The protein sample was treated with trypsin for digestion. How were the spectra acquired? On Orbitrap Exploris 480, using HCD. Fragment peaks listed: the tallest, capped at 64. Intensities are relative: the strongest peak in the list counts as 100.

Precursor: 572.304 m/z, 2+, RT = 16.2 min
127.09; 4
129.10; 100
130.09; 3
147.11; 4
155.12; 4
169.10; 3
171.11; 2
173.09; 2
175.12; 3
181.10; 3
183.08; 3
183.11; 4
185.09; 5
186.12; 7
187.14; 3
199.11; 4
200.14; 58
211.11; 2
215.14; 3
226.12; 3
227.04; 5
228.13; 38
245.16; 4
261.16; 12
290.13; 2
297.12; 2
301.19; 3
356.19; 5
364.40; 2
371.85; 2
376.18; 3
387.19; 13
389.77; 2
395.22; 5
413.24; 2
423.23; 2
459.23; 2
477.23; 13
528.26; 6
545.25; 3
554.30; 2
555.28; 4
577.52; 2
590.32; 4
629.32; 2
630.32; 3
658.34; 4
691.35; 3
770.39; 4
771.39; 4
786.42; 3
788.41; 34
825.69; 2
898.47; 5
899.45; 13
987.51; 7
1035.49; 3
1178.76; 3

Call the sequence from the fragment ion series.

Taking the precursor at m/z 572.304 with its charge of 2+, we get a neutral mass of 1142.593 Da.

y series, C-terminal residue first, counted from water plus a proton (19.018):
y1 147.11: +128.09 = K
y2 261.16: +114.05 = N
y3 376.18: +115.02 = D
y4 477.23: +101.05 = T
y5 590.32: +113.09 = L/I
y6 691.35: +101.03 = T
y7 788.41: +97.06 = P
y9 987.51: +199.10 = a mass that would fit A + Q
Beyond the last y ion, up to the whole peptide (MH+): 156.09 = V with the terminal +57.02

Reading from the N-terminal end, the b series starts at a proton (1.007):
b2 228.13: +227.12 = a mass that would fit A + R, or L/I + N, or Q + V
b3 356.19: +128.06 = Q
b5 554.30: +198.11 = a mass that would fit P + T

b 228.13 plus y 987.51 differs from the neutral mass plus two protons by 71.03 = A

Answer: the peptide is (+57.02)-VAQPTITDNK, with calculated mass 1142.593 Da. Telling L from I takes more than these masses.

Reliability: 0.85
Matched peaks:
a1 129.10
y1-NH3 130.09
y1 147.11
internal-PT-CO 171.11
internal-PT-H2O 181.10
internal-TI-CO 187.14
internal-PT 199.11
a2 200.14
internal-TI 215.14
internal-QP 226.12
b2 228.13
y2 261.16
b3 356.19
y3 376.18
internal-PTIT 413.24
y4 477.23
internal-PTITD 528.26
b5 554.30
y5 590.32
y6 691.35
y7-NH3 771.39
y7 788.41
y8-H2O 898.47
y8-NH3 899.45
y9 987.51